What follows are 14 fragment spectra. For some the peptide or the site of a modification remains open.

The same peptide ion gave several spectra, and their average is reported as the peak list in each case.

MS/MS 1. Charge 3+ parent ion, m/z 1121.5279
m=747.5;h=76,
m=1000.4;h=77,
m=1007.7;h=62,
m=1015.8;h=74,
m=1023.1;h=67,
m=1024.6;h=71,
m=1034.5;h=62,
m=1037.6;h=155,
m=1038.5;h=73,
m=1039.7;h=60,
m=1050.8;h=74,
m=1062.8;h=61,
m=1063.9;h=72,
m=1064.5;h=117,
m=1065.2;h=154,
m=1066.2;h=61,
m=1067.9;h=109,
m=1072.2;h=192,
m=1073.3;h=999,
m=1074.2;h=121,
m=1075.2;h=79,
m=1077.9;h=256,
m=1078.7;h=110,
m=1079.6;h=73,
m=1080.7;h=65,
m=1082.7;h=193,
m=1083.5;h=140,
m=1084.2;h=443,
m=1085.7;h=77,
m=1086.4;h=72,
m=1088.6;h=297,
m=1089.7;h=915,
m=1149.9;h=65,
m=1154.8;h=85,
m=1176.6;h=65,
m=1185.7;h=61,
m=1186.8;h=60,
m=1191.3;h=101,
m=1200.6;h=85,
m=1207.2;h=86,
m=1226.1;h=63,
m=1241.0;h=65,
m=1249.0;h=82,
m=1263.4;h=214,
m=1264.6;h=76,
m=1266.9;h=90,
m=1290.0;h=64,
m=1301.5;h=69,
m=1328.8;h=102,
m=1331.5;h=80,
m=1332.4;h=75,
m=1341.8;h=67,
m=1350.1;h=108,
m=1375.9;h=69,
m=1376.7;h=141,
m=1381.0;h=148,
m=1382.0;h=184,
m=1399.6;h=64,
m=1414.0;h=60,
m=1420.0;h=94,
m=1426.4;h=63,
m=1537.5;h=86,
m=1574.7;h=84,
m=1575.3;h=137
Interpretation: SKGC[Carbamidomethyl]GIVEYATYEEAQEAISSLNDSKLEDR 90%
Assigned peaks: {"1089.7": "y9", "1263.4": "y11", "1381.0": "y24++", "1376.7": "y12", "1266.9": "y22++", "1537.5": "b28++", "1574.7": "y28++", "1331.5": "y23++", "1264.6": "y11 isotope"}

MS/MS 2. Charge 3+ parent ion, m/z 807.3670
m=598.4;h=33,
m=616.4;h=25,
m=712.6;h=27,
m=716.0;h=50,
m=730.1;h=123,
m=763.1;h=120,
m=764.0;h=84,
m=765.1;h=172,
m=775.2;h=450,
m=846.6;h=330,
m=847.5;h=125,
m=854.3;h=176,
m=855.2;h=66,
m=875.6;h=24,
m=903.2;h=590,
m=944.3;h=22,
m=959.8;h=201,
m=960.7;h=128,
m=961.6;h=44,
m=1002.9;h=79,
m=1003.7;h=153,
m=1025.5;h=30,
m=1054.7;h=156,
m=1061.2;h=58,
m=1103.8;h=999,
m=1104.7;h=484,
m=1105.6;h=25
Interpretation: TLSNSILYDDS[Phospho]GNEIKDDNVK 65% / TLSNSILY[Phospho]DDSGNEIKDDNVK 25%
Assigned peaks (top candidate): {"1103.8": "y19++", "903.2": "y15++", "775.2": "precursor-H3PO4+++", "846.6": "y14++", "959.8": "y16++", "854.3": "y15-H3PO4++", "765.1": "y13++", "1054.7": "y19-H3PO4++", "1002.9": "y17++", "716.0": "y13-H3PO4++", "598.4": "b6-H2O", "616.4": "b6", "875.6": "b8-NH3"}

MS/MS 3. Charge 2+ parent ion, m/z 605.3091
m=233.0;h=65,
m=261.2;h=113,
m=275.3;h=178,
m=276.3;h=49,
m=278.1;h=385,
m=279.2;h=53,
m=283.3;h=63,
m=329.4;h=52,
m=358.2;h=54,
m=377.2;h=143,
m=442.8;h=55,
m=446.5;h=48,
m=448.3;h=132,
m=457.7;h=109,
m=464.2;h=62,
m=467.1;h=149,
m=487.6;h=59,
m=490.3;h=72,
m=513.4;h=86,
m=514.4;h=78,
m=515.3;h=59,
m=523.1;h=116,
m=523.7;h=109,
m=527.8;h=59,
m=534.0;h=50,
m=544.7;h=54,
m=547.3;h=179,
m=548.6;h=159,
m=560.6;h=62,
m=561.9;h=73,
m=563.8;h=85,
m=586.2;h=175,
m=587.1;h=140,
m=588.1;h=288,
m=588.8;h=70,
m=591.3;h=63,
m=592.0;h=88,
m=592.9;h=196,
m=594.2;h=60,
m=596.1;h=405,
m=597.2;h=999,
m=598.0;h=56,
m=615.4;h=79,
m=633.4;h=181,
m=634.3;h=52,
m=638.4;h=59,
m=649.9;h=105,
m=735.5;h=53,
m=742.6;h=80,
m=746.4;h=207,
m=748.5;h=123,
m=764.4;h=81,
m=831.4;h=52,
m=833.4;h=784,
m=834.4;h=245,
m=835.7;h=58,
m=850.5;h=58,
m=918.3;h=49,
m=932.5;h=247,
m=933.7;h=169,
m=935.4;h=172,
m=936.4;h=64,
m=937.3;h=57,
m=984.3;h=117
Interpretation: YNVSIENDKK 99%
Assigned peaks: {"597.2": "precursor-NH3++", "833.4": "y7", "596.1": "precursor-H2O++", "278.1": "b2", "932.5": "y8", "834.4": "y7 isotope", "746.4": "y6", "633.4": "y5", "275.3": "y2", "935.4": "b8", "377.2": "b3", "261.2": "b2-NH3", "615.4": "y5-H2O", "936.4": "b8 isotope", "464.2": "b4", "634.3": "y5 isotope"}

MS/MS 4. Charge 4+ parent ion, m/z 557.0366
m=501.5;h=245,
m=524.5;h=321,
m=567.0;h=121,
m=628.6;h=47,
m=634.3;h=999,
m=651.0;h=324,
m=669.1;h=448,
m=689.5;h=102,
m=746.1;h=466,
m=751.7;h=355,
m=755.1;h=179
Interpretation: KVVS[Phospho]KIDENIIDGC[Carbamidomethyl]GKIEK 90%
Assigned peaks: {"746.1": "y13++", "669.1": "b12-H3PO4++", "651.0": "b17+++", "524.5": "b5-H3PO4", "501.5": "y9-H2O++", "567.0": "y10++"}

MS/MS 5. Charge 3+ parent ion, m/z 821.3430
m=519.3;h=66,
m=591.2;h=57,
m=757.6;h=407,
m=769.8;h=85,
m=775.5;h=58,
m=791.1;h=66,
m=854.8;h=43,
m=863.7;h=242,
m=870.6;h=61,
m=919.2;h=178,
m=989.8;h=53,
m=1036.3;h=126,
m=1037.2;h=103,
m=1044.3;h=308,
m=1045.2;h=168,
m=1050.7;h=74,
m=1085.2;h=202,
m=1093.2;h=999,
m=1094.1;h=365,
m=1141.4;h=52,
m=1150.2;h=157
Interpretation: YNSNEEVLNNNS[Phospho]DDDLYVHK 35% / YNSNEEVLNNNSDDDLY[Phospho]VHK 15% / YNS[Phospho]NEEVLNNNSDDDLYVHK 5%
Assigned peaks (top candidate): {"1093.2": "y18++", "757.6": "y12++", "1044.3": "y18-H3PO4++", "863.7": "y14++", "919.2": "y15-H2O++ or y15-NH3++", "1150.2": "y19++", "591.2": "b5-NH3"}

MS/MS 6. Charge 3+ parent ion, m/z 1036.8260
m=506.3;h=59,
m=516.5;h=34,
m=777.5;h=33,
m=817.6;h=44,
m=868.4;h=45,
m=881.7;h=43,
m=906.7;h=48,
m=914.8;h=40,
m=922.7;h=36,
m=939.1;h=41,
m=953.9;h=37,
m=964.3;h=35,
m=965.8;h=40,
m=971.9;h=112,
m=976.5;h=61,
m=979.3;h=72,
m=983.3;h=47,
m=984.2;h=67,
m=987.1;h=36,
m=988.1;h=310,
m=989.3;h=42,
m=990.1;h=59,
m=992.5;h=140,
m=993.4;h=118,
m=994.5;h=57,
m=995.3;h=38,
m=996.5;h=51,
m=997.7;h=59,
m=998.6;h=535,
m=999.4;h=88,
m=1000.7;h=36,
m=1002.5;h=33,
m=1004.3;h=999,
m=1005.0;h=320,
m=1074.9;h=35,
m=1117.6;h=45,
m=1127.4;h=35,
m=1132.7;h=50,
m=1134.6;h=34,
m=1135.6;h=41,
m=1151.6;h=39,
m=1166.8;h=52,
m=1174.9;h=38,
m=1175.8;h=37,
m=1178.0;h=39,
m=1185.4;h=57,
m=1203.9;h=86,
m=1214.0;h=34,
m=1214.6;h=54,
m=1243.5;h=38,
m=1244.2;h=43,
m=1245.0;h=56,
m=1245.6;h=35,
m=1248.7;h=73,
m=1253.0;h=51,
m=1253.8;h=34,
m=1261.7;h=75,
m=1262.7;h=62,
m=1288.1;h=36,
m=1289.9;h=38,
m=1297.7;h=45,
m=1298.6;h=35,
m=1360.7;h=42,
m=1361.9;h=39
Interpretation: Q[Gln->pyro-Glu]GSLHVGDEILEINGTNVT[Phospho]NHSVDQLQK 40% / Q[Gln->pyro-Glu]GSLHVGDEILEINGTNVTNHS[Phospho]VDQLQK 30% / Q[Gln->pyro-Glu]GSLHVGDEILEINGT[Phospho]NVTNHSVDQLQK 15%
Assigned peaks (top candidate): {"1004.3": "precursor-H3PO4+++", "988.1": "b27+++", "971.9": "b19-H3PO4++", "1203.9": "y22-H3PO4++", "1261.7": "b12", "1262.7": "b12 isotope", "506.3": "b5", "996.5": "y18-H3PO4++", "1132.7": "b11", "1117.6": "y20-H3PO4++", "817.6": "y7", "1151.6": "y10-H3PO4", "777.5": "b8", "1002.5": "b10-NH3"}

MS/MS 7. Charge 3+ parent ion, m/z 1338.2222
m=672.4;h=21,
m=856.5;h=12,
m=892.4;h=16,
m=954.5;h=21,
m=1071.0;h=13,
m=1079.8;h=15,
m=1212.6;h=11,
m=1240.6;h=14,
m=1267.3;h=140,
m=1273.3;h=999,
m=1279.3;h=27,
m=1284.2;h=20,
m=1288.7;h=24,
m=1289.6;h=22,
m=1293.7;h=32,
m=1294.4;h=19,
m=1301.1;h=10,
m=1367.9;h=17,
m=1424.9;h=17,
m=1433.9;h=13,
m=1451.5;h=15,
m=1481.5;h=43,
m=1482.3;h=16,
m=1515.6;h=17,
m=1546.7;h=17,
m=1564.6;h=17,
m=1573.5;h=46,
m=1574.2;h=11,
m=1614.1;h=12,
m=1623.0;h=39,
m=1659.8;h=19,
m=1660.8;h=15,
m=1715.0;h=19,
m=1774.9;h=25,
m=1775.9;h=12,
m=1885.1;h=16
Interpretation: WLTEEEKDQEEEIDELDDTEEKNIS[Phospho]DVS[Phospho]DIEK 85%
Protein's organism: Plasmodium falciparum
Assigned peaks: {"1573.5": "b26-H3PO4++", "1481.5": "b24++", "1623.0": "b27-H3PO4++", "1774.9": "b14", "1288.7": "b10", "954.5": "y8-H3PO4", "672.4": "y6-H3PO4", "1659.8": "b13", "1546.7": "b12", "1660.8": "b13 isotope", "1775.9": "b14 isotope"}

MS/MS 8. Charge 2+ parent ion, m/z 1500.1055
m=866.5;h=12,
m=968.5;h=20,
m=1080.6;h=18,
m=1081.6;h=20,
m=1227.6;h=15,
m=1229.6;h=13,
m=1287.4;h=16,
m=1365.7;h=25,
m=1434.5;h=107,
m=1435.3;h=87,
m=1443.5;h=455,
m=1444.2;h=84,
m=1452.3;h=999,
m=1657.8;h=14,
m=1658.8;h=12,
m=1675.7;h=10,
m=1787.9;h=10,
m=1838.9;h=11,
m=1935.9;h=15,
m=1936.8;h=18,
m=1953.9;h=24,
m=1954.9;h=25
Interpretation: NTNLNDEMDS[Phospho]EYEHFLTNFNTENK 35% / NT[Phospho]NLNDEMDSEYEHFLTNFNTENK 10% / NTNLNDEMDSEY[Phospho]EHFLTNFNTENK 10%
Assigned peaks (top candidate): {"1443.5": "y23++", "1434.5": "y23-H2O++ or y23-NH3++", "1080.6": "y9", "1227.6": "y10", "866.5": "y7"}

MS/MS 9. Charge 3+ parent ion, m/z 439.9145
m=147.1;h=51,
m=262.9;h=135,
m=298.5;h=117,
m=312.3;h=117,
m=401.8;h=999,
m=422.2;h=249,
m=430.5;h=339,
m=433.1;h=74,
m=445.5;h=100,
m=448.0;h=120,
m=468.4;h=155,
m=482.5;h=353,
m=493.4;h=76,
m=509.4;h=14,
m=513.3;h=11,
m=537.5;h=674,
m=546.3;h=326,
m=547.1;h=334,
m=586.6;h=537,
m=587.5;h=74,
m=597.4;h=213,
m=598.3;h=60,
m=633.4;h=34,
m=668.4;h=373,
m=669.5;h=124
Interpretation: KKS[Phospho]LLAEHIAK 99%
Assigned peaks: {"537.5": "b4 or b10-H3PO4++", "586.6": "b10++", "668.4": "y6", "482.5": "y9-H3PO4++", "546.3": "y10-H3PO4++", "597.4": "y5", "468.4": "y4", "669.5": "y6 isotope", "448.0": "y8++", "312.3": "b6-H3PO4++", "445.5": "b8-H3PO4++", "598.3": "y5 isotope", "147.1": "y1", "633.4": "b5-NH3"}

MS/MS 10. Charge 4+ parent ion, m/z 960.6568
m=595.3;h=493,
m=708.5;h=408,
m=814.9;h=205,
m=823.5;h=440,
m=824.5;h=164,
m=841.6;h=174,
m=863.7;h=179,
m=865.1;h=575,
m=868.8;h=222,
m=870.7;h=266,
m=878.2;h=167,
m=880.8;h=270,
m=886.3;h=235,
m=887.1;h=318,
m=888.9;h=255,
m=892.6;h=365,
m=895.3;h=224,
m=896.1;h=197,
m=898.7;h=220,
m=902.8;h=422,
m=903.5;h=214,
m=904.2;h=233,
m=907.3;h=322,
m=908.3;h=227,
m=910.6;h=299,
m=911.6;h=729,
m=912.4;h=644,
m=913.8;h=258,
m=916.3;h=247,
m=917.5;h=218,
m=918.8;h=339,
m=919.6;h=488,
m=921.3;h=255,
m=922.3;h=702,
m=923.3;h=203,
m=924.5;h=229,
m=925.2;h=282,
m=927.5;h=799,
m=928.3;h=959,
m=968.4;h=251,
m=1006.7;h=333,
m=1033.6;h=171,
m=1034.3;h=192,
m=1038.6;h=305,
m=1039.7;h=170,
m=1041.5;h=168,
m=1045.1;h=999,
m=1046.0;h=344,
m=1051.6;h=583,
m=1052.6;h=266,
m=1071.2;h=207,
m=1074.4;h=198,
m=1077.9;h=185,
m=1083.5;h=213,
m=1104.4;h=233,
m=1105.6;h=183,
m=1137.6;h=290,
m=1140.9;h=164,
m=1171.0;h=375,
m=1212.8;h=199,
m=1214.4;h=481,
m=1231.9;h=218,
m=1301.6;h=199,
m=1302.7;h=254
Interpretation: NTNYDNHNVNDKEGLNKS[Phospho]GDDNSYVEDIYGNNK 30% / NTNYDNHNVNDKEGLNKSGDDNS[Phospho]YVEDIYGNNK 25% / NT[Phospho]NYDNHNVNDKEGLNKSGDDNSYVEDIYGNNK 25% / NTNY[Phospho]DNHNVNDKEGLNKSGDDNSYVEDIYGNNK 5%
Assigned peaks (top candidate): {"1045.1": "b27+++", "922.3": "b16++", "1051.6": "y9", "865.1": "b15++", "595.3": "y5", "823.5": "y7", "708.5": "y6", "1171.0": "y30+++", "1006.7": "b26+++", "1052.6": "y9 isotope", "1301.6": "b11 or y11", "1033.6": "y9-H2O", "824.5": "y7 isotope"}

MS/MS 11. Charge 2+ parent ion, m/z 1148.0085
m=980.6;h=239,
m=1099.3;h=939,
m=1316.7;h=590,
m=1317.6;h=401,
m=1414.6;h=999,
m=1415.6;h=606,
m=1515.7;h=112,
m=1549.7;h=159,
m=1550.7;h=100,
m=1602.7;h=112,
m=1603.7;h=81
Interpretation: YSILSESTPGS[Phospho]LSGTEQAEMK 70% / YSILSESTPGSLS[Phospho]GTEQAEMK 10%
Assigned peaks (top candidate): {"1414.6": "y13", "1099.3": "precursor-H3PO4++", "1415.6": "y13 isotope", "1316.7": "y13-H3PO4", "1317.6": "y12", "980.6": "y9", "1602.7": "y15", "1515.7": "y14", "1603.7": "y15 isotope"}

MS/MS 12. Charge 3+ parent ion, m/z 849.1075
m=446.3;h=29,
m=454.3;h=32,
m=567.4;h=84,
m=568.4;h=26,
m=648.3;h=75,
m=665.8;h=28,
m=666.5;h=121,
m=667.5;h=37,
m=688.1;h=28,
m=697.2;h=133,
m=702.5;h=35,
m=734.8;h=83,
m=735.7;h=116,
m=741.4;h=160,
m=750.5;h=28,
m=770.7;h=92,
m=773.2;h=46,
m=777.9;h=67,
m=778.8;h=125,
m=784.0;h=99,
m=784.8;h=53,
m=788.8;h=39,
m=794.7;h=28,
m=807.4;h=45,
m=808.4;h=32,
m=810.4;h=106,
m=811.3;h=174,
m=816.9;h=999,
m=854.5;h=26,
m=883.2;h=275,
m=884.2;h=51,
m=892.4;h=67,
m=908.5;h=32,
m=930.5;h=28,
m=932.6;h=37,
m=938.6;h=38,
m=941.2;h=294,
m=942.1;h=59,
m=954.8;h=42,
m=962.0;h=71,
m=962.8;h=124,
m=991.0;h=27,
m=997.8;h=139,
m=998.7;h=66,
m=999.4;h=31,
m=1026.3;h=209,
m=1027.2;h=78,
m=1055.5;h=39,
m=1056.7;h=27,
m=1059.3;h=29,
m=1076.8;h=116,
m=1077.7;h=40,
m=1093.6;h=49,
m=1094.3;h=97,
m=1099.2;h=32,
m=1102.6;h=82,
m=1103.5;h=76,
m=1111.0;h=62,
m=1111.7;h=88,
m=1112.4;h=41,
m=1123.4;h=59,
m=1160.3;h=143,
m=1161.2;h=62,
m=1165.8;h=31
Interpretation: LLS[Phospho]TGLVQNFPNTIIS[Phospho]KLIEGK 70% / LLST[Phospho]GLVQNFPNTIIS[Phospho]KLIEGK 15% / LLS[Phospho]TGLVQNFPNT[Phospho]IISKLIEGK 10%
Protein's organism: Plasmodium falciparum
Assigned peaks (top candidate): {"816.9": "precursor-H3PO4+++", "941.2": "y16++", "1026.3": "y18++", "741.4": "b14-H3PO4++ or y20-H3PO4+++", "1160.3": "y20++", "997.8": "y17++", "697.2": "y12++", "666.5": "b7-H3PO4", "1076.8": "y19++", "770.7": "y13++", "567.4": "b6-H3PO4", "1111.0": "y20-H3PO4++", "667.5": "b7-H3PO4 isotope", "454.3": "b5-H3PO4", "908.5": "b9-H3PO4", "446.3": "y4", "568.4": "b6-H3PO4 isotope", "854.5": "y7"}

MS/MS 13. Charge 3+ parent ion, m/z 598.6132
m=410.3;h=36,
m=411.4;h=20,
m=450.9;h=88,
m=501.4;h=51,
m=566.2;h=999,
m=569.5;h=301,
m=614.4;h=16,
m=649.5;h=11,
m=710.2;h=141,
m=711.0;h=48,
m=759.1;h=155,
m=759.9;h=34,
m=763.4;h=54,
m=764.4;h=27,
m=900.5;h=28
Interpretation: LRGT[Phospho]ADVTHDLQEMK 55% / LRGTADVT[Phospho]HDLQEMK 35%
Assigned peaks (top candidate): {"566.2": "precursor-H3PO4+++", "759.1": "b13++", "710.2": "b13-H3PO4++", "450.9": "y7++", "763.4": "y6", "501.4": "y8++", "410.3": "b4-H3PO4", "900.5": "y7", "764.4": "y6 isotope"}

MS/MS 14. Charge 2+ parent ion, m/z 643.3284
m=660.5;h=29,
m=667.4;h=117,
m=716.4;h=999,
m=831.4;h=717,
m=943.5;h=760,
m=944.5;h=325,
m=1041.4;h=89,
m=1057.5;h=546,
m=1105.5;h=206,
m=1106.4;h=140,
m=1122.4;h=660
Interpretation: DINLNNNNNIK 90%
Assigned peaks: {"716.4": "y6", "943.5": "y8", "1122.4": "b10-NH3", "1057.5": "y9", "944.5": "y8 isotope", "667.4": "b6-NH3"}

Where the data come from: Sample: Plasmodium falciparum. Fragmentation | CID. Expect fragment mass errors of up to 0.5 m/z.